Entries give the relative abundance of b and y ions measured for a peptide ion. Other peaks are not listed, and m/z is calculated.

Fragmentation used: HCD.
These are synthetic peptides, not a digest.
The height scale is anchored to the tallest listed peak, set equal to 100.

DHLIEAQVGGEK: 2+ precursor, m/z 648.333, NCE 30
147.113[5] y1,
253.093[100] b2,
276.155[1] y2,
333.177[4] y3,
366.177[64] b3,
390.198[16] y4,
479.261[11] b4,
489.267[11] y5,
590.820[11] y11^2+,
608.304[6] b5,
617.325[5] y6,
679.341[3] b6,
688.362[16] y7,
807.400[4] b7,
817.405[32] y8,
906.468[3] b8,
930.489[47] y9,
1043.573[33] y10,
1149.553[1] b11

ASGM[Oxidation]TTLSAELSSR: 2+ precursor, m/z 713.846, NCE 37
159.076[9] b2,
175.119[11] y1,
216.098[17] b3,
262.151[7] y2,
349.183[16] y3,
363.133[10] b4,
462.267[27] y4,
464.181[2] b5,
591.310[18] y5,
662.347[31] y6,
749.379[100] y7,
862.463[60] y8,
963.511[48] y9,
1064.558[44] y10

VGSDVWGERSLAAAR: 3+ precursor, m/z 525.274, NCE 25
157.097[9] b2,
244.129[2] b3,
359.156[5] b4,
388.230[2] y4,
458.225[2] b5,
465.759[13] y9^2+,
558.799[33] y10^2+,
608.333[14] y11^2+,
665.847[13] y12^2+,
700.352[1] b14^2+,
709.363[46] y13^2+,
737.873[100] y14^2+

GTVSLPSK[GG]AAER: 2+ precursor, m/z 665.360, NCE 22
175.119[2] y1,
258.145[1] b3,
345.177[7] b4,
375.199[2] y3,
436.733[12] y7^2+,
446.236[4] y4,
458.261[10] b5,
493.275[5] y8^2+,
536.791[10] y9^2+,
586.325[8] y10^2+,
636.849[1] y11^2+,
775.406[3] y6,
872.458[100] y7,
884.484[2] b8,
955.521[1] b9,
985.543[8] y8,
1072.575[11] y9,
1155.600[1] b11

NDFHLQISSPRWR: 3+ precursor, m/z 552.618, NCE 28
175.119[4] y1,
230.077[25] b2,
351.196[2] y5^2+,
377.146[12] b3,
394.712[5] y6^2+,
451.254[11] y7^2+,
514.204[12] b4,
515.283[46] y8^2+,
571.825[91] y9^2+,
627.289[5] b5,
640.355[100] y10^2+,
713.889[46] y11^2+,
755.347[4] b6,
771.402[12] y12^2+

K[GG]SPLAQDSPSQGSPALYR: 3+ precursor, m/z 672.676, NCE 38
175.119[23] y1,
306.179[7] b5^2+,
310.182[13] y5^2+,
330.177[15] b2,
338.182[13] y2,
427.230[3] b3,
451.266[8] y3,
522.303[14] y4,
540.314[18] b4,
611.351[21] b5,
619.356[68] y5,
699.336[4] b13^2+,
706.388[24] y6,
739.410[6] b6,
763.410[100] y7,
795.400[3] y15^2+,
854.437[7] b7,
891.468[31] y8,
941.469[10] b8,
978.500[66] y9,
1075.553[56] y10,
1162.585[8] y11,
1277.612[5] y12

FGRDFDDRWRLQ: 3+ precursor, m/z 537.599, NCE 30
147.076[9] y1,
260.160[1] y2,
379.725[15] y5^2+,
437.238[100] y6^2+,
476.225[5] b4,
505.228[2] b8^2+,
568.286[7] y8^2+,
602.341[4] y4,
625.799[1] y9^2+,
738.321[41] b6,
853.348[3] b7

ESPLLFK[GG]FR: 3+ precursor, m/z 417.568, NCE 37
161.597[1] y2^2+,
175.119[41] y1,
217.082[5] b2,
314.135[2] b3,
322.187[100] y2,
356.200[4] y4^2+,
427.219[4] b4,
564.325[68] y3,
711.394[80] y4,
824.478[53] y5,
937.562[22] y6

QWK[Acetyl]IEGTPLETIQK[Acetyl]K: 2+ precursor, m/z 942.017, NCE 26
147.113[2] y1,
315.145[16] b2,
317.218[15] y2,
445.277[18] y3,
485.251[36] b3,
558.361[10] y4,
598.335[14] b4,
659.409[15] y5,
727.377[5] b5,
788.451[10] y6,
885.446[12] b7,
998.588[100] y8,
1099.636[14] y9,
1156.657[68] y10,
1285.700[75] y11,
1398.784[49] y12,
1568.889[18] y13

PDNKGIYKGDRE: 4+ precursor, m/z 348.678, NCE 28
213.087[25] b2,
238.609[1] y4^2+,
256.627[3] b5^2+,
302.656[12] y5^2+,
304.162[15] y2,
313.169[3] b6^2+,
325.175[2] b9^3+,
327.130[10] b3,
355.861[1] y9^3+,
363.517[2] b10^3+,
384.188[36] y6^2+,
393.875[14] y10^3+,
394.701[2] b7^2+,
419.188[12] y3,
432.218[27] y11^3+,
440.730[8] y7^2+,
455.225[4] b4,
469.241[34] y8^2+,
476.210[100] y4,
512.246[3] b5,
533.288[12] y9^2+,
590.309[3] y10^2+,
604.305[26] y5,
625.330[3] b6,
767.368[14] y6,
880.452[1] y7,
937.474[1] y8

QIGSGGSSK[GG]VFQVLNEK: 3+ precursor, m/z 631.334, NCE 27
147.113[9] y1,
242.150[14] b2,
276.155[5] y2,
299.171[2] b3,
365.708[2] y6^2+,
386.203[1] b4,
390.198[31] y3,
439.243[11] y7^2+,
488.777[2] y8^2+,
500.246[4] b6,
503.282[40] y4,
602.351[51] y5,
609.846[7] y9^2+,
653.362[9] y10^2+,
674.310[7] b8,
696.878[8] y11^2+,
725.388[9] y12^2+,
730.409[52] y6,
753.899[21] y13^2+,
797.415[13] y14^2+,
808.923[4] b15^2+,
825.926[60] y15^2+,
873.444[2] b16^2+,
877.478[100] y7,
882.468[6] y16^2+,
976.546[40] y8,
1015.517[2] b10,
1218.684[3] y9,
1305.716[2] y10

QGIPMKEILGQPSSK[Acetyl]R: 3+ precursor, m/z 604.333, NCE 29
175.119[3] y1,
186.087[20] b2,
299.171[26] b3,
308.674[36] y5^2+,
392.705[2] b7^2+,
432.257[2] y3,
449.247[7] b8^2+,
519.289[12] y4,
598.329[20] b11^2+,
616.341[100] y5,
642.867[3] y11^2+,
744.400[6] y6,
756.914[41] y13^2+,
784.402[14] b7,
801.421[32] y7,
897.486[24] b8,
914.505[12] y8,
1027.589[2] y9,
1156.632[2] y10

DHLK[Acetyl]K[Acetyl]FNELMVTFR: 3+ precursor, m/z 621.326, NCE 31
175.119[7] y1,
253.093[18] b2,
353.698[22] b5^2+,
366.177[6] b3,
423.235[18] y3,
484.253[7] b7^2+,
522.303[50] y4,
536.283[29] b4,
548.775[44] b8^2+,
653.344[100] y5,
706.388[50] b5,
766.428[45] y6,
853.457[23] b6,
895.471[17] y7,
967.500[6] b7,
1009.514[17] y8,
1096.542[33] b8

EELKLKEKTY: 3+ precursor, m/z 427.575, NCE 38
182.081[100] y1,
259.092[2] b2,
283.129[59] y2,
334.684[8] y5^2+,
371.229[31] b6^2+,
391.226[8] y6^2+,
411.224[29] y3,
455.274[28] y7^2+,
499.798[7] b8^2+,
511.816[10] y8^2+,
540.266[21] y4,
550.322[10] b9^2+,
668.361[37] y5,
781.445[28] y6,
870.493[1] b7,
909.540[6] y7